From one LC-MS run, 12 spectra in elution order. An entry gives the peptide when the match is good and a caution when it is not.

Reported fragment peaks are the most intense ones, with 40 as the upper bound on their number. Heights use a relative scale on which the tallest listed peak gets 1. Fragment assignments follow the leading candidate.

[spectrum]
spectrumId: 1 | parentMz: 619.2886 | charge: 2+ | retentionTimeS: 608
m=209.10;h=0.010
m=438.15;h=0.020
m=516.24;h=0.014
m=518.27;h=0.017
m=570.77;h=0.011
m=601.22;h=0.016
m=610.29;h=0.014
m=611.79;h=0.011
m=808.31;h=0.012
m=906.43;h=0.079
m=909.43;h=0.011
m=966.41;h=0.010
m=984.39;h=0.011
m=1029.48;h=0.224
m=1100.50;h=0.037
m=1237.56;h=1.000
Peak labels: 1029.48 (y9), 1100.50 (y10), 808.31 (b7), 610.29 (precursor-H2O^2)
Peptide matches:
1) HAPEDEEGVVR, 0.90
Modifications: none
Precursor error: -8.7 ppm
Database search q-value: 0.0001
Protein: Uncharacterized protein (PDIGIT_LOCUS3018, A0A9W4U617)
Location: 106-116
Species: Periconia digitata
Precursor neutral mass: 1236.563 Da

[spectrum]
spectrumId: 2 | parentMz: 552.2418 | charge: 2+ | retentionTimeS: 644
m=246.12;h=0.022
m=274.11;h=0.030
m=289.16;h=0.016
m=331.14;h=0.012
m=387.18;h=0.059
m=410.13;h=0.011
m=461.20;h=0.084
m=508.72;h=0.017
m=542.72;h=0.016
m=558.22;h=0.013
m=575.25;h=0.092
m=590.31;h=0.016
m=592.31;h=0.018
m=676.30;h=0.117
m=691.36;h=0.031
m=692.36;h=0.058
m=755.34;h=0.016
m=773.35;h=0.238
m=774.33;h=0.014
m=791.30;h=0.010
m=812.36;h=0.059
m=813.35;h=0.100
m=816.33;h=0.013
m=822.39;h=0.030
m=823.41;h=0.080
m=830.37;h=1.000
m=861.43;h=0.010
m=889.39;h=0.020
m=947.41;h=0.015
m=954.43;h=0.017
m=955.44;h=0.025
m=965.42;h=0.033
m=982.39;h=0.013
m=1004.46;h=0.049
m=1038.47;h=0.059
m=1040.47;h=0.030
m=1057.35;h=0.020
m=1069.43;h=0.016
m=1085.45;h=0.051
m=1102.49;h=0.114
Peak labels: 289.16 (y2), 461.20 (y4), 575.25 (y5), 676.30 (y6), 773.35 (y7), 387.18 (y7^2), 830.37 (y8), 508.72 (y9^2), 274.11 (b2), 558.22 (y5-NH3), 755.34 (y7-H2O), 812.36 (y8-H2O), 813.35 (y8-NH3), 246.12 (a2)
Peptide matches:
1) SWGPTNGDNR, 0.99
Modifications: none
Precursor error: -9.2 ppm
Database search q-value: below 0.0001
Protein: Carboxylic ester hydrolase (PDIGIT_LOCUS9791, A0A9W4UKR8)
Location: 487-496
Species: Periconia digitata
Precursor neutral mass: 1102.469 Da

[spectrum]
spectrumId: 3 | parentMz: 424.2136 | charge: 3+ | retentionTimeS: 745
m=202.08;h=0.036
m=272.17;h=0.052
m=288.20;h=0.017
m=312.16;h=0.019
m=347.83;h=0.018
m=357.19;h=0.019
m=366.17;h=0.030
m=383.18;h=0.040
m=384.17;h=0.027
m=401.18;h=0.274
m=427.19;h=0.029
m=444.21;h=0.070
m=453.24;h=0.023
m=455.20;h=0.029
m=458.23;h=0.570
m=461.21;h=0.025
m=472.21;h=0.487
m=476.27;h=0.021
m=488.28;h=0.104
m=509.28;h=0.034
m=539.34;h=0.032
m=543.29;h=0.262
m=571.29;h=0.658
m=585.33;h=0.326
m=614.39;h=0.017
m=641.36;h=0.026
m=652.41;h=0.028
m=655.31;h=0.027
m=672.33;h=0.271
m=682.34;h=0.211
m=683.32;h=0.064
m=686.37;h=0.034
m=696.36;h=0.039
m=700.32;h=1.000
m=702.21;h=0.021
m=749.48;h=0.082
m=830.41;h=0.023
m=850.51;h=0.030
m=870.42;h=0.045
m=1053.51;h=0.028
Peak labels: 272.17 (y2), 458.23 (y4), 401.18 (b3), 472.21 (b4), 700.32 (b6), 870.42 (b8), 682.34 (y6-H2O), 683.32 (y6-NH3), 444.21 (a4), 672.33 (a6)
Peptide matches:
1) REDAVEIGEPR, 0.99
Modifications: none
Precursor error: -9.7 ppm
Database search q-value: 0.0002
Protein: nitric oxide dioxygenase (PDIGIT_LOCUS3741, A0A9W4U6J2)
Location: 233-243
Species: Periconia digitata
Precursor neutral mass: 1269.619 Da

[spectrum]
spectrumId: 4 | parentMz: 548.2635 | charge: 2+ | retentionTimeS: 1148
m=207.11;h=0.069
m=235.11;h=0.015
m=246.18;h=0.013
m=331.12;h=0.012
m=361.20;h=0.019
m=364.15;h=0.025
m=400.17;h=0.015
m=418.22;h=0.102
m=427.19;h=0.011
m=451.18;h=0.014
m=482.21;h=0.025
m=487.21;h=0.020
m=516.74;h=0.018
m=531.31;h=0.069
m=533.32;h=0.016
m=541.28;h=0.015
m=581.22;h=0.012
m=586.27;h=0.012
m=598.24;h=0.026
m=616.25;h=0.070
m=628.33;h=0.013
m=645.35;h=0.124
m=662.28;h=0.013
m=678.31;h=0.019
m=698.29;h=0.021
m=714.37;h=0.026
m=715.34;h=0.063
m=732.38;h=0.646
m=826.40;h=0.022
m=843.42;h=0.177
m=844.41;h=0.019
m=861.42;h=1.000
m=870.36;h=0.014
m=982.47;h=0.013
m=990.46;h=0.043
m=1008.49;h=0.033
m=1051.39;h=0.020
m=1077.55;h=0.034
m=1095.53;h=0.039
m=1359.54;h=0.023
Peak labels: 246.18 (y2), 361.20 (y3), 418.22 (y4), 531.31 (y5), 645.35 (y6), 732.38 (y7), 861.42 (y8), 1008.49 (y9), 235.11 (b2), 364.15 (b3), 451.18 (b4), 678.31 (b6), 628.33 (y6-NH3), 714.37 (y7-H2O), 843.42 (y8-H2O), 207.11 (a2), 1095.53 (precursor)
Peptide matches:
1) SFESNLGDVK, 0.99
Modifications: none
Precursor error: -10.9 ppm
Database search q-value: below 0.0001
Protein: Uncharacterized protein (PDIGIT_LOCUS9452, A0A9W4UIK0)
Location: 782-791
Species: Periconia digitata
Precursor neutral mass: 1094.512 Da

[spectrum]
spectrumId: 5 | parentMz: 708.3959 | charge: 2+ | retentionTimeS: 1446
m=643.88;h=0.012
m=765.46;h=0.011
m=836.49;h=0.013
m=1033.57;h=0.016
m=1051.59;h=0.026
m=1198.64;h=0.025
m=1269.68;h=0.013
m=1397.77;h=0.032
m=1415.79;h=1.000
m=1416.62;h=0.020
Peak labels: 643.88 (y12^2), 765.46 (b7), 836.49 (b8), 1051.59 (b10), 1198.64 (b11), 1269.68 (b12), 1033.57 (b10-H2O), 1415.79 (precursor)
Peptide matches:
1) EGLRPVLAQSFAK, 0.90
Modifications: none
Precursor error: -11.3 ppm
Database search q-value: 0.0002
Protein: Aspartate aminotransferase (PDIGIT_LOCUS1041, A0A9W4U2J4)
Location: 264-276
Species: Periconia digitata
Precursor neutral mass: 1414.777 Da

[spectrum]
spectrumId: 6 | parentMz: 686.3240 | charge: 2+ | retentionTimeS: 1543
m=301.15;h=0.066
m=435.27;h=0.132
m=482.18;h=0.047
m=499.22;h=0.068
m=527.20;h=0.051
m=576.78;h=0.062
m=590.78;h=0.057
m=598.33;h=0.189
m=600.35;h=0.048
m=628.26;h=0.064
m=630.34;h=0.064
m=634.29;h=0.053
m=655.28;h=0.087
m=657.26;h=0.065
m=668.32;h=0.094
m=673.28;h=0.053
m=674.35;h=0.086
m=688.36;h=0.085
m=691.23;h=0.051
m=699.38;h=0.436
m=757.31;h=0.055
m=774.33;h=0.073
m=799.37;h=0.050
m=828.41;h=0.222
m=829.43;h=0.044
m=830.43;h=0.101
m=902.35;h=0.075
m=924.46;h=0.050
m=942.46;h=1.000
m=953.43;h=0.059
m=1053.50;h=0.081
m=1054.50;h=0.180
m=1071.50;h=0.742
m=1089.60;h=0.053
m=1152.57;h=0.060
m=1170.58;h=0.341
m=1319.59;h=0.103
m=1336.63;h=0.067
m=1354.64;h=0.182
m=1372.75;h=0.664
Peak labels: 435.27 (y3), 598.33 (y4), 699.38 (y5), 828.41 (y6), 942.46 (y7), 1071.50 (y8), 1170.58 (y9), 301.15 (b3), 673.28 (b6), 774.33 (b7), 924.46 (y7-H2O), 1053.50 (y8-H2O), 1054.50 (y8-NH3), 1152.57 (y9-H2O), 576.78 (y9-H2O^2), 634.29 (y10-NH3^2), 527.20 (b5-NH3), 757.31 (b7-NH3)
Peptide matches:
1) SNVENETYLFR, 0.99
Modifications: none
Precursor error: -9.6 ppm
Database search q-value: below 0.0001
Protein: Uncharacterized protein (PDIGIT_LOCUS6800, A0A9W4UCM3)
Location: 221-231
Species: Periconia digitata
Precursor neutral mass: 1370.633 Da

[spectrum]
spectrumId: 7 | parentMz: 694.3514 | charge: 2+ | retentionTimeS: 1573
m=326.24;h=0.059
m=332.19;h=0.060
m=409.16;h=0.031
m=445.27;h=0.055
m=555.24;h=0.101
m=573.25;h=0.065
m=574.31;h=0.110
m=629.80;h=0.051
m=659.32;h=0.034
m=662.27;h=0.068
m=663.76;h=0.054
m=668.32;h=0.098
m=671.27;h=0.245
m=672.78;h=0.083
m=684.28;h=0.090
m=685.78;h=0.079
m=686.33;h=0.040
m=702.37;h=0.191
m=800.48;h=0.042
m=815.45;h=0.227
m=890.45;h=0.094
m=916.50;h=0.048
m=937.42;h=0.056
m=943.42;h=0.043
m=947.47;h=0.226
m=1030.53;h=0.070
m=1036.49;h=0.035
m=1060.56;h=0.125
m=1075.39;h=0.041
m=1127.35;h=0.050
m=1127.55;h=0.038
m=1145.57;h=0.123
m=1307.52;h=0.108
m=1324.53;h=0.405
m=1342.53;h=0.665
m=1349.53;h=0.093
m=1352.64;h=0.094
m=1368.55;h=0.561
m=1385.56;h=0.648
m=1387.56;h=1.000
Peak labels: 332.19 (y3), 445.27 (y4), 574.31 (y5), 702.37 (y6), 815.45 (y7), 916.50 (y8), 1030.53 (y9), 1145.57 (y10), 573.25 (b5), 686.33 (b6), 943.42 (b8), 1127.55 (y10-H2O), 555.24 (b5-H2O), 668.32 (b6-H2O)
Peptide matches:
1) ELDNTIQELQGK, 0.99
Modifications: none
Precursor error: -7.8 ppm
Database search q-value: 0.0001
Protein: GRIP domain-containing protein (PDIGIT_LOCUS13170, A0A9W4UTF3)
Location: 352-363
Species: Periconia digitata
Precursor neutral mass: 1386.688 Da

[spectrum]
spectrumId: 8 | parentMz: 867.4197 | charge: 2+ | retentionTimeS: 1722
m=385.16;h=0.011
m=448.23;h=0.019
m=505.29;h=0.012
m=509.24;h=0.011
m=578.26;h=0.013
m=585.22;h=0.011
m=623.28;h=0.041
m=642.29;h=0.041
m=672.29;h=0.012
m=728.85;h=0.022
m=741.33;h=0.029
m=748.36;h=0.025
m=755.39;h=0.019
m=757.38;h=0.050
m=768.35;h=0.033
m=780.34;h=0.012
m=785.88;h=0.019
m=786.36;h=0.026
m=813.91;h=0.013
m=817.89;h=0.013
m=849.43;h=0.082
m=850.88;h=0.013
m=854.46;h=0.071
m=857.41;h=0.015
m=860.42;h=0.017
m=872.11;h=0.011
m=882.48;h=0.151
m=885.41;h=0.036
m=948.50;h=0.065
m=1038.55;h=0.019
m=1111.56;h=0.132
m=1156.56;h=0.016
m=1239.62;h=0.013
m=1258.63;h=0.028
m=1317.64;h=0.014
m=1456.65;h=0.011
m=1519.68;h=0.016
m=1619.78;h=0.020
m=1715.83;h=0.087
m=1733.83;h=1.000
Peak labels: 849.43 (y8), 948.50 (y9), 1111.56 (y10), 1258.63 (y11), 728.85 (y13^2), 757.38 (y14^2), 785.88 (y15^2), 623.28 (b6), 786.36 (b7), 885.41 (b8), 748.36 (y14-H2O^2), 1456.65 (b14-H2O), 1733.83 (precursor), 509.24 (int(PTFY))
Peptide matches:
1) YGGPTFYVTENGTSLK, 0.90
Modifications: none
Precursor error: -3.4 ppm
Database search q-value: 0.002
Protein: beta-glucosidase (PDIGIT_LOCUS12823, A0A9W4UPB4)
Location: 402-417
Species: Periconia digitata
Precursor neutral mass: 1732.825 Da

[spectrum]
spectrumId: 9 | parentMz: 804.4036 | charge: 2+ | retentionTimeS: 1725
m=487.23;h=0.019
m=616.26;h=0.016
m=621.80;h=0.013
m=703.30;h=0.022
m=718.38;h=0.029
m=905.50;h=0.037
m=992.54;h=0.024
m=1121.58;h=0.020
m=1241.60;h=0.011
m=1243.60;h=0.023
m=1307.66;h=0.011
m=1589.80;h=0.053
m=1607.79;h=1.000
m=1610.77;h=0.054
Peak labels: 905.50 (y9), 992.54 (y10), 1121.58 (y11), 1307.66 (y12), 718.38 (y13^2), 487.23 (b4), 616.26 (b5), 703.30 (b6), 1607.79 (precursor)
Peptide matches:
1) GDKWESPVFSIGSAK, 0.90
Modifications: none
Precursor error: -4.0 ppm
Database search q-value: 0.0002
Protein: Uncharacterized protein (PDIGIT_LOCUS14105, A0A9W4USZ3)
Location: 779-793
Species: Periconia digitata
Precursor neutral mass: 1606.793 Da

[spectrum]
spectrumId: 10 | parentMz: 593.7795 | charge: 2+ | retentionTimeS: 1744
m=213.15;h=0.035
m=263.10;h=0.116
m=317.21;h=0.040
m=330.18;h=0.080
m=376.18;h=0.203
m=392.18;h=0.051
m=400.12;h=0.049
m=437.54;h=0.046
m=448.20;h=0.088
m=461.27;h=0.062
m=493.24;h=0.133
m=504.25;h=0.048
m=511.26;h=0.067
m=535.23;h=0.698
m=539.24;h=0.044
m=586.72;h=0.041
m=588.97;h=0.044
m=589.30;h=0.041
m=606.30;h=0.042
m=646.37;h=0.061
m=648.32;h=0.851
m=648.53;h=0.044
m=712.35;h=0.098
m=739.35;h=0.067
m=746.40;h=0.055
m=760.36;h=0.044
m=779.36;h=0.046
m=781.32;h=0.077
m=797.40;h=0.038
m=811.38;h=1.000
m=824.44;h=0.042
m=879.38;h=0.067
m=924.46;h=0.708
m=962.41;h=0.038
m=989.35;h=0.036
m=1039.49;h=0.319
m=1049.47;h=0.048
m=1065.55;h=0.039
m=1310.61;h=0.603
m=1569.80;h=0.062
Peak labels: 448.20 (y4), 535.23 (y5), 648.32 (y6), 811.38 (y7), 924.46 (y8), 1039.49 (y9), 263.10 (b2), 376.18 (b3), 539.24 (b4), 739.35 (b6), 392.18 (int(DLY))
Peptide matches:
1) FDLYISGEDK, 0.99
Modifications: none
Precursor error: -9.2 ppm
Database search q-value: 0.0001
Protein: Aminopeptidase (PDIGIT_LOCUS3962, A0A9W4U7V8)
Location: 695-704
Species: Periconia digitata
Precursor neutral mass: 1185.544 Da

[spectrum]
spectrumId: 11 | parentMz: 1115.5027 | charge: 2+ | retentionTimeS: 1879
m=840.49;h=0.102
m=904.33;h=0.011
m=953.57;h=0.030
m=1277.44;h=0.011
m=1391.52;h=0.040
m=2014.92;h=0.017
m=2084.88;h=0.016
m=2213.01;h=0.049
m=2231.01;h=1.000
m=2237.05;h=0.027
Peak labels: 840.49 (y7), 953.57 (y8), 904.33 (b8), 1277.44 (b11)
Peptide matches:
1) TDWAADDEEDELPQNQIIK, 0.60
Precursor neutral mass: 2228.991 Da

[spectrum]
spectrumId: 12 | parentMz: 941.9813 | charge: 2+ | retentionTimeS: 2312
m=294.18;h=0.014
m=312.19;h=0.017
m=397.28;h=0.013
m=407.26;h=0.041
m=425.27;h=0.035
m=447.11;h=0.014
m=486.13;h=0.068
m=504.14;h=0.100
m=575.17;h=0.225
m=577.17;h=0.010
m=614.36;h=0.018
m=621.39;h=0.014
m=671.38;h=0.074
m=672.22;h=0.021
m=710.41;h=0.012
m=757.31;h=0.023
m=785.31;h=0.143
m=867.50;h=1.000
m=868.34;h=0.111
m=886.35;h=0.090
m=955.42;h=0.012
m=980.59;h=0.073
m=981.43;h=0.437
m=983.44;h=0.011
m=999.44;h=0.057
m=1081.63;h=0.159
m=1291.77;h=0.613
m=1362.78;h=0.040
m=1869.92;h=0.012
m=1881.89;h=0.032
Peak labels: 614.36 (y6), 671.38 (y7), 867.50 (y9), 980.59 (y10), 1081.63 (y11), 1291.77 (y13), 710.41 (y15^2), 294.18 (int(PIT-H2O)), 312.19 (int(PIT)), 425.27 (int(PITI)), 621.39 (int(PITIPV))
Peptide matches:
1) C(cam)SDTGAPITIPVGPATLGR, 0.90
Modifications: carbamidomethylation on C1
Precursor error: -7.3 ppm
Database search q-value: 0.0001
Protein: ATP synthase subunit beta (PDIGIT_LOCUS4140, A0A9W4U8R2)
Location: 112-130
Species: Periconia digitata
Precursor neutral mass: 1881.948 Da

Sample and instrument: The biological material was derived from Periconia digitata. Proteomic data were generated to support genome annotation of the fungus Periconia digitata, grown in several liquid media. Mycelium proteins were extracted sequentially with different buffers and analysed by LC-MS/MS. Digest: trypsin. The instrument in this experiment was timsTOF Pro.